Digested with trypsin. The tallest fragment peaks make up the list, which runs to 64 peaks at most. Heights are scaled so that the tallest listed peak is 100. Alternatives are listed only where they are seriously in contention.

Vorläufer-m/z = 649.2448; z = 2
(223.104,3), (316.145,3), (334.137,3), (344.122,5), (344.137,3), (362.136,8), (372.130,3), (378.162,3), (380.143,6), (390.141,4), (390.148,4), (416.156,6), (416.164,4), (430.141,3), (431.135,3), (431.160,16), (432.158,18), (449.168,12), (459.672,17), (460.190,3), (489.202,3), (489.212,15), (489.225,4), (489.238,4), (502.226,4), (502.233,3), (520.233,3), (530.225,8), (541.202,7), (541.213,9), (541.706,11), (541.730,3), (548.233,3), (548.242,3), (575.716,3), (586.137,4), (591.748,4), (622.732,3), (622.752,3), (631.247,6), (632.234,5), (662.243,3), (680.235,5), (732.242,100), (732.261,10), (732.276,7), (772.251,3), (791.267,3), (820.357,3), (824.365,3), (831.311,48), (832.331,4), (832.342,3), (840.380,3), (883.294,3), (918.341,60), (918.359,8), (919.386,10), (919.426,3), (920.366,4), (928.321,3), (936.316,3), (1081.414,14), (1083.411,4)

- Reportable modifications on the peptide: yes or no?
  Yes. Modification list: phosphorylation on Y6 and phosphorylation on Y8.

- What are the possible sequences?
  1. ESYSVY(ph)VY(ph)K, 0.99

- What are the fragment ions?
  b(3)-H2O 362.136, y(2)-H2O 372.130, b(3) 380.143, y(2) 390.141, y(5)^2 416.156, b(4)-H2O 449.168, y(6)^2 459.672, y(3) 489.212, y(7)^2 541.202, b(5)-H2O 548.233, y(8)-H2O^2 575.716, int Y(ph)VY(ph) 586.137, y(4) 732.242, b(6)-H2O 791.267, y(5) 831.311, y(6) 918.341, y(7) 1081.414

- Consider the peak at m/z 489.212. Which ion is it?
  The peak at m/z 489.212 comes from y(3), that is, the last 3 residues (VYK), charge 1+.

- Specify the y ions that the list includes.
  y2, y3, y4, y5, y6 and y7.

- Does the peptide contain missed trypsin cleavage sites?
  No site was missed.

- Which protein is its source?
  Histone H2B type 1-D (H2BC5, P58876), residues 36 to 44 (not unique: other genes encoding it, 8).